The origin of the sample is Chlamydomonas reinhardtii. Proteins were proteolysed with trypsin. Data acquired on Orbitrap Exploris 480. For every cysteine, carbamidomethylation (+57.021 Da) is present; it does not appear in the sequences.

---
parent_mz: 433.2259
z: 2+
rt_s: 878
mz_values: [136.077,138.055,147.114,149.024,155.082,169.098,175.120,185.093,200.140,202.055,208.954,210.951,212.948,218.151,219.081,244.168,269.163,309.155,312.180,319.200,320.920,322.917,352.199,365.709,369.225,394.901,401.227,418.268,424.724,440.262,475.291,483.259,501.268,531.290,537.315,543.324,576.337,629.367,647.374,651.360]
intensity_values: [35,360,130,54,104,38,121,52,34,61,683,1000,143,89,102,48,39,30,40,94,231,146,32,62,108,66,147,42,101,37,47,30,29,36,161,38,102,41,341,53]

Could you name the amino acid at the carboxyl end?
That is lysine (K).

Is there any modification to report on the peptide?
Yes, this peptide has oxidation on M2.

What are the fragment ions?
147.114: y1, 155.082: b2-CH4SO, 200.140: y2-H2O, 218.151: y2, 219.081: b2, 319.200: y3, 401.227: parent-CH4SO^2, 418.268: y4, 475.291: y5, 483.259: b6-CH4SO, 576.337: y6, 629.367: y7-H2O, 647.374: y7

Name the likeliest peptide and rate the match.
AM[Oxidation]ATGVTAK
Match confidence: near certain

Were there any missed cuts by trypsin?
None present.

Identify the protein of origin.
Lhc-like protein Lhl3 (Lhl3, Q5W9T2), residues 68 to 76; it is shared, with other genes numbering 1.

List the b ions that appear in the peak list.
b2.